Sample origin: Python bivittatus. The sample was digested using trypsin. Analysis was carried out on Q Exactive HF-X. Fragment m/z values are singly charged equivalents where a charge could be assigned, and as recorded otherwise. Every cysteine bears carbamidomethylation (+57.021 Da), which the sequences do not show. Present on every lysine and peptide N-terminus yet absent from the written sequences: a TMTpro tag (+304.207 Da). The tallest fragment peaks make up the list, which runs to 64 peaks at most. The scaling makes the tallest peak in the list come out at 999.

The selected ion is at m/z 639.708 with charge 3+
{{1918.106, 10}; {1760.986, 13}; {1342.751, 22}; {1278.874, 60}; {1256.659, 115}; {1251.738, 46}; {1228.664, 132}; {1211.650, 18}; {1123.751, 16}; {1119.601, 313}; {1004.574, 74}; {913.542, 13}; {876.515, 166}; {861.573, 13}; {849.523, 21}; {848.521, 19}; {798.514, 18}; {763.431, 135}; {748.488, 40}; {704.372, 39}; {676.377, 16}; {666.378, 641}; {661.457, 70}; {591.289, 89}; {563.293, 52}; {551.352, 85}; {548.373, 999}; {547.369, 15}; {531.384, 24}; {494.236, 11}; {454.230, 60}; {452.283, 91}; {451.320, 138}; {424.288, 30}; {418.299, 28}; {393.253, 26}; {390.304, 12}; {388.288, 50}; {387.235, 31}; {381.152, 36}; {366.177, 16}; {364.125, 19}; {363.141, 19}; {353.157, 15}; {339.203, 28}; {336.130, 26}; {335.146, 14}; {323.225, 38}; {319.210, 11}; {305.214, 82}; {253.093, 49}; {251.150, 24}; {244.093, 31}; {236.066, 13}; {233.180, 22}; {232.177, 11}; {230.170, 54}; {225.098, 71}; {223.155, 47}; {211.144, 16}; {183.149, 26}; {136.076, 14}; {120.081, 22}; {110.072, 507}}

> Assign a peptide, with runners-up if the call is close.
FVDPIQDHIPK
Conf.: very strong

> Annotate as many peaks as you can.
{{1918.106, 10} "unassigned"; {1760.986, 13} "unassigned"; {1342.751, 22} "unassigned"; {1278.874, 60} "unassigned"; {1256.659, 115} "b8"; {1251.738, 46} "y8"; {1228.664, 132} "a8"; {1211.650, 18} "unassigned"; {1123.751, 16} "unassigned"; {1119.601, 313} "b7"; {1004.574, 74} "b6"; {913.542, 13} "y5"; {876.515, 166} "b5"; {861.573, 13} "unassigned"; {849.523, 21} "unassigned"; {848.521, 19} "a5"; {798.514, 18} "y4"; {763.431, 135} "b4"; {748.488, 40} "unassigned"; {704.372, 39} "int. PIQDHI"; {676.377, 16} "b9-H2O++"; {666.378, 641} "b3"; {661.457, 70} "y3"; {591.289, 89} "int. PIQDH"; {563.293, 52} "unassigned"; {551.352, 85} "b2"; {548.373, 999} "y2"; {547.369, 15} "unassigned"; {531.384, 24} "unassigned"; {494.236, 11} "int. IQDH"; {454.230, 60} "int. DPIQ"; {452.283, 91} "b1"; {451.320, 138} "y1"; {424.288, 30} "a1"; {418.299, 28} "unassigned"; {393.253, 26} "unassigned"; {390.304, 12} "unassigned"; {388.288, 50} "unassigned"; {387.235, 31} "unassigned"; {381.152, 36} "int. QDH"; {366.177, 16} "int. DHI"; {364.125, 19} "unassigned"; {363.141, 19} "unassigned"; {353.157, 15} "unassigned"; {339.203, 28} "int. PIQ"; {336.130, 26} "unassigned"; {335.146, 14} "unassigned"; {323.225, 38} "unassigned"; {319.210, 11} "unassigned"; {305.214, 82} "cleaved tag"; {253.093, 49} "int. DH"; {251.150, 24} "int. HI"; {244.093, 31} "int. QD"; {236.066, 13} "unassigned"; {233.180, 22} "unassigned"; {232.177, 11} "unassigned"; {230.170, 54} "unassigned"; {225.098, 71} "int. DH-CO"; {223.155, 47} "int. HI-CO"; {211.144, 16} "int. PI"; {183.149, 26} "int. PI-CO"; {136.076, 14} "unassigned"; {120.081, 22} "F immonium"; {110.072, 507} "H immonium"}

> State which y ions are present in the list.
y1, y2, y3, y4, y5 and y8.

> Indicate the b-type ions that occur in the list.
b1, b2, b3, b4, b5, b6, b7 and b8.

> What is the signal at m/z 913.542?
m/z 913.542 corresponds to y5, i.e. the last 5 residues (DHIPK), charge 1+.

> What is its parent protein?
Afadin (AFDN, A0A9F3QVP2), residues 91 to 101.